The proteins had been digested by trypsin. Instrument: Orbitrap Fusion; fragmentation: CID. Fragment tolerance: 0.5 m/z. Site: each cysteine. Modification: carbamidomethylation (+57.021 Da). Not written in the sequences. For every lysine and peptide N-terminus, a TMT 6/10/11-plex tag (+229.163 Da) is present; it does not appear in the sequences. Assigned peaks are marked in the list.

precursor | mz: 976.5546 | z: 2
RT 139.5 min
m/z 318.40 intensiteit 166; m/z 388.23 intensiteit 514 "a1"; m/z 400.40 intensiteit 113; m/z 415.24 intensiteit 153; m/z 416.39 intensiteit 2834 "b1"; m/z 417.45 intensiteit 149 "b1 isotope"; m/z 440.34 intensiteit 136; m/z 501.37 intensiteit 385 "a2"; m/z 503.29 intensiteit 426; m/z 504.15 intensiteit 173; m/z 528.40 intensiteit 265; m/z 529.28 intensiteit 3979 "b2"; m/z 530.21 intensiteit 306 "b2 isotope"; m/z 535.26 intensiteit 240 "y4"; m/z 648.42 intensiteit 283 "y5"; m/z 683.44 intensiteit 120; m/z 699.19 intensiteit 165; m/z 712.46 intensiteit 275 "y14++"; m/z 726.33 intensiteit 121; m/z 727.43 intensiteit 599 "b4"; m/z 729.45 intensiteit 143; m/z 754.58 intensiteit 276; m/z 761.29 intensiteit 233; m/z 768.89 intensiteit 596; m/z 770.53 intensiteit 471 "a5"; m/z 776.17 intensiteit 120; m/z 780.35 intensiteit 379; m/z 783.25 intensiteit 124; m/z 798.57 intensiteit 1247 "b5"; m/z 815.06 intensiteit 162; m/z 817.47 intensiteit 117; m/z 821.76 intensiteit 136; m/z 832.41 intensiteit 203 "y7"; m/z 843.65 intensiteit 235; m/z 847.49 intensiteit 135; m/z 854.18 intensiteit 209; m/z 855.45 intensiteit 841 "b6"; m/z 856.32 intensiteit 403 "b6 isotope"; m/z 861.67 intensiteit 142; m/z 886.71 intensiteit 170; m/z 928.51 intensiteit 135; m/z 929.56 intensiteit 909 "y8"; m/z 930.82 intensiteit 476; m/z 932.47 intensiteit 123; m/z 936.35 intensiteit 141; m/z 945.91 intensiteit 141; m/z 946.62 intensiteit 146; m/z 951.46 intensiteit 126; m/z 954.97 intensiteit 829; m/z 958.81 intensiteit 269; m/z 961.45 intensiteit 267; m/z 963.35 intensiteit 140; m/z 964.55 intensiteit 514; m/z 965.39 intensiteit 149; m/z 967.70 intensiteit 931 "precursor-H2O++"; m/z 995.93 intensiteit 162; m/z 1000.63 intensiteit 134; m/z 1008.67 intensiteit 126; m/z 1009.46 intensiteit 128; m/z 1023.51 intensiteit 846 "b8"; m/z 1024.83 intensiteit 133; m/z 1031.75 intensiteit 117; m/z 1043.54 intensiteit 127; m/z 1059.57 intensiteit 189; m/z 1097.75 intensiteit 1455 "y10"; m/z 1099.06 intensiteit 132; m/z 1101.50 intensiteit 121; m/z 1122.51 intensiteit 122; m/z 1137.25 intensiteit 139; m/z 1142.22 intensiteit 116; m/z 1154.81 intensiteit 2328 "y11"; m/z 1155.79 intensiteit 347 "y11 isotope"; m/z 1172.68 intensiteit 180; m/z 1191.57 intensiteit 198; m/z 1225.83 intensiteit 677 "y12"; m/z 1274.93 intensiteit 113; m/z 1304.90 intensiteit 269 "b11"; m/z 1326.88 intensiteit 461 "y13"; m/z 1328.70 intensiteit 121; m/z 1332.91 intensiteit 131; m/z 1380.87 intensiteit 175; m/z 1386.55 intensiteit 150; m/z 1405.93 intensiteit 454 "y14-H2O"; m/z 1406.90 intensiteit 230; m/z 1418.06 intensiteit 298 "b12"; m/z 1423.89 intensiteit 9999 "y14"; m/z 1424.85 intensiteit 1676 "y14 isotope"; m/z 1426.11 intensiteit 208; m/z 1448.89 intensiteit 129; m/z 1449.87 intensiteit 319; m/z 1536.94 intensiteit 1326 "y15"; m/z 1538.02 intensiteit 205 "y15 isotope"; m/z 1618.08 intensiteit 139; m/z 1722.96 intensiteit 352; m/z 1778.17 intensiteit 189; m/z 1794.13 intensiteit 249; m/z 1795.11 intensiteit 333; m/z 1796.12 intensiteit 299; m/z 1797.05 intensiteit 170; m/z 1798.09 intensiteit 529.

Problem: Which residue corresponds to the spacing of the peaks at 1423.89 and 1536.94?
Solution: Between the peaks lies a gap of 113.05, matching leucine or isoleucine (L/I), for which the residue mass is 113.08.

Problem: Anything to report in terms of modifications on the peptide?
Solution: No, none.

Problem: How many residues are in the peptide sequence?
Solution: 16 residues.

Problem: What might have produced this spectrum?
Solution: WLPTAGPAPAIISICR, 99%

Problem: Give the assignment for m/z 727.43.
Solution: The peak at m/z 727.43 comes from b4, that is, the first 4 residues (WLPT), charge 1+.

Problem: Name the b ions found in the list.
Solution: b1, b2, b4, b5, b6, b8, b11 and b12.

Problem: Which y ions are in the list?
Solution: y4, y5, y7, y8, y10, y11, y12, y13, y14 and y15.